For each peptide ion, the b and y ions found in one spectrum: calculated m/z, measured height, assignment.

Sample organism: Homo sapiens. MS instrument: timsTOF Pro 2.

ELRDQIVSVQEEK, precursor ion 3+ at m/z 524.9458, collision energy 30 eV
514.262	35	b4
533.257	33	y4
632.325	32	y5
642.321	88	b5
665.852	36	y11^2+
719.357	100	y6
755.405	43	b6
818.425	29	y7
854.473	23	b7
931.509	27	y8

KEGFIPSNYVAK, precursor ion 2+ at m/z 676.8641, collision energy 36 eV
462.235	60	b4
480.282	31	y4
575.319	53	b5
594.325	31	y5
681.357	61	y6
759.404	58	b7
778.409	100	y7
873.446	52	b8
891.493	24	y8
1036.510	34	b9
1038.562	91	y9
1095.583	47	y10
1135.578	57	b10
1206.615	41	b11
1224.626	72	y11

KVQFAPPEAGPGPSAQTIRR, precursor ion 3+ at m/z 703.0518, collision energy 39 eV
356.229	30	b3
464.770	35	y8^2+
503.298	25	b4
513.274	4	b10^2+
541.807	23	y10^2+
545.352	38	y4
561.801	16	b11^2+
570.318	46	y11^2+
574.335	58	b5
605.836	20	y12^2+
670.357	29	y13^2+
671.388	23	b6
718.884	48	y14^2+
767.410	100	y15^2+
768.440	35	b7
802.929	32	y16^2+
832.426	51	b17^2+
876.463	32	y17^2+
897.483	31	b8
928.532	24	y8
940.492	22	y18^2+
968.520	43	b9
985.554	18	y9
990.026	40	y19^2+
1082.607	26	y10
1122.594	18	b11
1139.628	23	y11
1210.665	22	y12
1436.760	18	y14

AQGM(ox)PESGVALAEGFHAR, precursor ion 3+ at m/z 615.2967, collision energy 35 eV
587.305	33	y5
607.817	100	y12^2+
716.347	38	y6
720.865	72	y14^2+
774.309	80	b8
787.385	37	y7
873.377	39	b9
900.469	25	y8

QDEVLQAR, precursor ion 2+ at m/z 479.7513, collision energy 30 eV
246.156	57	y2
373.135	47	b3
374.215	71	y3
487.299	51	y4
586.367	100	y5
713.346	42	b6
715.410	36	y6
830.437	51	y7

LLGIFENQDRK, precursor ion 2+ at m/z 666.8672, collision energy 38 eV
227.175	42	b2
284.197	75	b3
397.281	27	b4
418.241	18	y3
660.342	44	y5
789.385	69	y6
915.493	6	b8
936.453	100	y7
1030.520	55	b9
1049.537	37	y8
1106.559	38	y9
1219.643	41	y10

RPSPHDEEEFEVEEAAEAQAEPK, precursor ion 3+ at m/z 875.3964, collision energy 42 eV
373.208	20	y3
444.245	42	y4
539.233	43	b9^2+
572.304	25	y5
612.768	42	b10^2+
643.341	49	y6
677.289	54	b11^2+
726.823	58	b12^2+
772.384	26	y7
791.344	55	b13^2+
843.421	61	y8
855.866	38	b14^2+
891.384	44	b15^2+
914.458	30	y9
926.903	41	b16^2+
991.424	100	b17^2+
1025.442	47	y18^2+
1026.943	68	b18^2+
1043.500	43	y10
1077.460	71	b9
1090.972	17	b19^2+
1126.491	14	b20^2+
1142.498	20	y20^2+
1172.543	31	y11
1186.014	54	y21^2+
1191.012	30	b21^2+
1271.611	46	y12
1400.654	33	y13

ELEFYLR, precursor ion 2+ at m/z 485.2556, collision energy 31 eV
243.134	30	b2
288.203	30	y2
451.266	36	y3
598.335	100	y4
727.377	37	y5
795.392	20	b6
840.461	3	y6

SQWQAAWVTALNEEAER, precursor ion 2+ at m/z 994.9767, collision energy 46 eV
402.177	45	b3
504.241	12	y4
530.236	56	b4
601.273	90	b5
672.310	41	b6
747.327	96	y6
858.389	60	b7
860.411	100	y7
931.448	53	y8
957.458	8	b8
1032.496	44	y9
1131.564	42	y10
1242.627	47	b11
1317.643	23	y11
1388.680	11	y12
1459.718	62	y13

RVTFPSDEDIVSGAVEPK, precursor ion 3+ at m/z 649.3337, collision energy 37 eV
244.166	49	y2
373.208	66	y3
472.277	37	y4
504.293	89	b4
600.335	65	y6
601.346	42	b5
687.367	51	y7
688.378	100	b6
786.436	68	y8
803.405	50	b7
899.520	26	y9
932.447	60	b8
1014.547	35	y10
1047.474	45	b9
1143.589	32	y11
1160.558	20	b10

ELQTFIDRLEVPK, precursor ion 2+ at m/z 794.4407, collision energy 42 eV
244.166	73	y2
343.234	56	y3
371.193	65	b3
472.240	58	b4
472.277	100	y4
732.393	54	b6
741.462	64	y6
847.420	65	b7
856.489	45	y7
969.573	81	y8
1003.521	43	b8
1116.605	67	b9
1116.641	53	y9
1217.689	45	y10
1245.647	79	b10
1344.716	86	b11
1345.747	54	y11

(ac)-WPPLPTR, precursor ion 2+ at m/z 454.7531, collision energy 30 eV
326.150	85	b2
423.203	100	b3
486.303	99	y4
583.356	70	y5
680.409	53	y6

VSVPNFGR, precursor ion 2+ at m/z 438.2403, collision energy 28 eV
379.209	30	y3
590.305	100	y5
689.373	20	y6
701.362	21	b7
776.405	54	y7